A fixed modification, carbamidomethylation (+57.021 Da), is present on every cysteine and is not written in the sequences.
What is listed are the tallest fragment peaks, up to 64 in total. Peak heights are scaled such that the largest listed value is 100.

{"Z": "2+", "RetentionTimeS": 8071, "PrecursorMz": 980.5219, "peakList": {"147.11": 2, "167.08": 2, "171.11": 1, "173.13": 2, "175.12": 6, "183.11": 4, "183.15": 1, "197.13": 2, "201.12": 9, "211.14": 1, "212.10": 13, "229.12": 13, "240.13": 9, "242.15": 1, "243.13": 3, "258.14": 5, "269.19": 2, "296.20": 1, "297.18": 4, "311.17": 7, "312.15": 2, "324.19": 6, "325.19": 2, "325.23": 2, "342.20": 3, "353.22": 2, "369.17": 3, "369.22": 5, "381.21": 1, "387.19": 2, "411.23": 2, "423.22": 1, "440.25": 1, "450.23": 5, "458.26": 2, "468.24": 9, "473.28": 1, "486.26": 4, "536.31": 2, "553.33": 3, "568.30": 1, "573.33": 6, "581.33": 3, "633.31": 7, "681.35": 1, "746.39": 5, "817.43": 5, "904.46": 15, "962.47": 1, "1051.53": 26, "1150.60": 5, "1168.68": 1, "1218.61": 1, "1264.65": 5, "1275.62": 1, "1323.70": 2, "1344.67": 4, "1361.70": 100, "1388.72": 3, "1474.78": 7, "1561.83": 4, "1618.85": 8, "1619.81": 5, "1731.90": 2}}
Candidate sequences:
  EVLGSLPNVFSALCLNAR (99%)
Modified residues: only the fixed ones | Molecular formula: C86H142N24O26S | Monoisotopic mass: 1959.0248 Da | Mass error: +2.3 ppm | Protein: E3 ubiquitin-protein ligase HUWE1 (HUWE1, Q7Z6Z7) | Location: 599-616 | Protein's organism: Homo sapiens | Observed mass: 1959.029 Da
Annotation: 1361.70 y12 | 1051.53 y9 | 904.46 y8 | 212.10 internal PN | 229.12 b2 | 201.12 a2 | 468.24 b5-H2O | 240.13 internal LGS-H2O | 1618.85 y15 | 633.31 y5 | 311.17 internal PNV | 1474.78 y13 | 175.12 y1 | 324.19 b3-H2O | 1264.65 y11 | 817.43 y7 | 1150.60 y10 | 258.14 internal LGS | 746.39 y6 | 1344.67 y12-NH3 | 486.26 b5 | 1561.83 y14 | 581.33 b6-H2O | 342.20 b3 | 458.26 a5 | 1731.90 y16 | 325.19 internal LPN | 183.15 internal LP-CO | 473.28 y4 | 381.21 b4-H2O | 171.11 internal LG | 681.35 y12²⁺ | 211.14 internal LP

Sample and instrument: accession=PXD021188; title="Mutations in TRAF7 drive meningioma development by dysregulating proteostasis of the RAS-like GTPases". Organism(s): Homo sapiens. The sample: material: primary meningeal cells; extract: tryptic digest, total proteome. enzyme=trypsin. The mass spectrometer was Q Exactive HF.